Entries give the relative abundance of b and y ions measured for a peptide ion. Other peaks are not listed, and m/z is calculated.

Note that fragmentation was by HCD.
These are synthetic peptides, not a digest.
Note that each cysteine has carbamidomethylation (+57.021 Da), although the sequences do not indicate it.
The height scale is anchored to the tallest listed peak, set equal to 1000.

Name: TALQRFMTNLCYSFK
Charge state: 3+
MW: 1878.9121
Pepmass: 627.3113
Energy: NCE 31
m/e;int;label
147.113;90;y1
173.092;350;b2
285.672;20;b5²⁺
286.176;30;b3
294.181;120;y2
381.213;120;y3
409.199;30;y6²⁺
532.271;20;b9²⁺
544.277;130;y4
570.336;50;b5
704.307;280;y5
717.404;60;b6
733.850;80;y11²⁺
797.879;360;y12²⁺
817.391;120;y6
848.445;80;b7
854.421;1000;y13²⁺
889.939;200;y14²⁺
931.434;130;y7
949.492;30;b8
1032.482;110;y8
1063.535;60;b9
1163.522;20;y9
1176.619;10;b10
1310.591;10;y10

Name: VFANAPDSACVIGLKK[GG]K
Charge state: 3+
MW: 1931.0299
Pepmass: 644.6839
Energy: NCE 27
m/e;int;label
147.113;30;y1
247.144;210;b2
318.181;60;b3
389.251;40;y2
432.224;20;b4
503.261;60;b5
517.346;30;y3
600.314;10;b6
609.355;60;y10²⁺
630.430;10;y4
666.869;30;y11²⁺
687.451;80;y5
715.395;1000;y12²⁺
750.914;260;y13²⁺
800.535;60;y6
807.935;230;y14²⁺
843.454;580;y15²⁺
899.604;20;y7
916.988;80;y16²⁺
1059.634;30;y8
1130.671;10;y9
1217.703;20;y10
1332.730;10;y11
1429.783;40;y12

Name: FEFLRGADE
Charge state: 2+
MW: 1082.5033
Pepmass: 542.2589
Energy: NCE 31
m/e;int;label
148.060;160;y1
263.087;110;y2
277.118;460;b2
404.203;40;y7²⁺
424.187;50;b3
468.725;20;y8²⁺
547.247;120;y5
660.331;320;y6
693.372;30;b5
807.400;1000;y7
821.430;70;b7
936.457;300;b8

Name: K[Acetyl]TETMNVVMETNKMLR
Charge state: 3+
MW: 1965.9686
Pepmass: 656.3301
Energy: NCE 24
m/e;int;label
175.119;30;y1
272.160;200;b2
401.203;20;b3
473.239;40;b8²⁺
511.760;60;y8²⁺
561.294;20;y9²⁺
667.850;80;y11²⁺
733.370;140;y12²⁺
747.334;50;b6
762.429;60;y6
783.894;290;y13²⁺
846.403;20;b7
848.415;1000;y14²⁺
891.472;100;y7
898.939;470;y15²⁺
1022.512;160;y8
1121.581;90;y9

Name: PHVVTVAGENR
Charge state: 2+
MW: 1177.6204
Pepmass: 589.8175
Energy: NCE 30
m/e;int;label
175.119;30;y1
235.119;1000;b2
289.162;80;y2
334.187;230;b3
433.256;80;b4
475.226;70;y4
534.303;30;b5
541.291;370;y10²⁺
546.263;220;y5
633.372;20;b6
645.331;110;y6
704.409;30;b7
746.379;380;y7
845.448;730;y8
890.473;20;b9
944.516;790;y9
1081.575;40;y10

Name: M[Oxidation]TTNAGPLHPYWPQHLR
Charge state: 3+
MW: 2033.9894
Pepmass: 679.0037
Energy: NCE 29
m/e;int;label
249.090;580;b2
325.690;50;y5²⁺
535.218;160;b5
548.788;520;y8²⁺
617.317;210;y9²⁺
650.373;500;y5
722.386;260;y11²⁺
750.897;630;y12²⁺
786.415;560;y13²⁺
836.453;80;y6
843.437;830;y14²⁺
893.960;1000;y15²⁺
944.484;160;y16²⁺
1096.569;920;y8

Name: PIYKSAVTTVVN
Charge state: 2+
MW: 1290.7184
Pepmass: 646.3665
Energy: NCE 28
m/e;int;label
133.061;500;y1
211.144;180;b2
232.129;1000;y2
331.198;90;y3
481.271;450;b9²⁺
530.805;570;b10²⁺
580.340;120;b11²⁺
660.372;120;b6
759.440;190;b7
790.430;90;y8
860.488;200;b8
961.535;380;b9
1060.604;580;b10

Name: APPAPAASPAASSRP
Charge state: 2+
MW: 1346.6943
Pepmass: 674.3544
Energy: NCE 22
m/e;int;label
169.097;510;b2
266.150;210;b3
337.187;1000;b4
434.240;30;b5
446.236;30;y4
505.277;40;b6
506.265;240;y11²⁺
517.273;10;y5
576.314;80;b7
590.309;540;y13²⁺
616.823;80;b14²⁺
638.836;970;y14²⁺
663.346;80;b8
685.363;120;y7
772.395;80;y8
843.432;50;y9
914.469;30;y10
1011.522;850;y11
1082.559;60;y12
1179.612;550;y13

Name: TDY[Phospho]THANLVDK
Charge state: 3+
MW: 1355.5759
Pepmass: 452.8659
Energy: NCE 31
m/e;int;label
147.113;800;y1
217.082;170;b2
262.140;900;y2
361.208;230;y3
398.719;340;y7²⁺
442.153;190;b7²⁺
449.243;230;y8²⁺
460.112;50;b3
474.292;80;y4
498.695;80;b8²⁺
570.758;710;y9²⁺
588.335;200;y5
628.271;1000;y10²⁺
659.372;330;y6
796.431;170;y7
883.298;150;b7
897.479;50;y8

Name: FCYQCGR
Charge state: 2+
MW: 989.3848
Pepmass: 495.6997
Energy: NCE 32
m/e;int;label
175.119;60;y1
232.140;50;y2
308.106;210;b2
392.171;150;y3
422.165;90;y6²⁺
520.230;270;y4
683.293;1000;y5
843.324;350;y6

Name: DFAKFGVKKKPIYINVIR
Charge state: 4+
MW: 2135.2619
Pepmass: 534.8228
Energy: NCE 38
m/e;int;label
175.119;240;y1
263.103;210;b2
288.203;200;y2
307.703;10;y5²⁺
334.140;40;b3
387.271;250;y3
453.943;20;b12³⁺
462.235;10;b4
494.303;40;y8²⁺
501.314;1000;y4
508.298;60;b13³⁺
558.350;30;y9²⁺
559.019;20;y14³⁺
575.343;40;b10²⁺
601.717;20;y15³⁺
614.398;440;y5
622.398;20;y10²⁺
623.869;10;b11²⁺
625.396;110;y16³⁺
680.411;70;b12²⁺
686.445;30;y11²⁺
761.943;100;b13²⁺
764.490;20;y13²⁺
765.393;30;b7
777.462;310;y6
818.485;10;b14²⁺
838.025;70;y14²⁺
890.546;40;y7
893.488;10;b8
987.599;170;y8
1021.583;20;b9
1115.693;30;y9
1149.678;10;b10
1243.788;10;y10

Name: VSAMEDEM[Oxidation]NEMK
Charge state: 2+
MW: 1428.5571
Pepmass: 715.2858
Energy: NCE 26
m/e;int;label
147.113;130;y1
187.108;260;b2
258.145;250;b3
278.153;150;y2
389.185;110;b4
407.196;40;y3
518.228;60;b5
521.197;20;y8²⁺
521.239;90;y4
586.717;340;y9²⁺
622.236;270;y10²⁺
633.255;30;b6
665.752;200;y11²⁺
668.274;160;y5
762.297;20;b7
797.317;180;y6
909.333;10;b8
912.344;650;y7
1023.376;110;b9
1041.386;1000;y8
1152.418;60;b10
1172.427;570;y9
1243.464;500;y10
1283.459;30;b11
1330.496;300;y11

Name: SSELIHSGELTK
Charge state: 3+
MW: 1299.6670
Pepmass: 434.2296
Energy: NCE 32
m/e;int;label
147.113;410;y1
175.071;360;b2
248.160;400;y2
304.114;50;b3
361.245;170;y3
386.203;1000;y7²⁺
417.198;20;b4
442.745;280;y8²⁺
490.287;70;y4
499.287;200;y9²⁺
547.309;240;y5
563.809;140;y10²⁺
607.325;170;y11²⁺
634.341;800;y6
667.341;30;b6
771.400;780;y7
884.484;200;y8
940.437;20;b9
997.568;40;y9

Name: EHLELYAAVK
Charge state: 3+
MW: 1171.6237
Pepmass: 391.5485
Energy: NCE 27
m/e;int;label
147.113;450;y1
246.181;290;y2
255.121;60;b4²⁺
267.109;300;b2
276.163;130;y5²⁺
317.218;360;y3
380.193;290;b3
388.255;1000;y4
509.235;730;b4
551.319;340;y5
622.320;520;b5
785.383;130;b6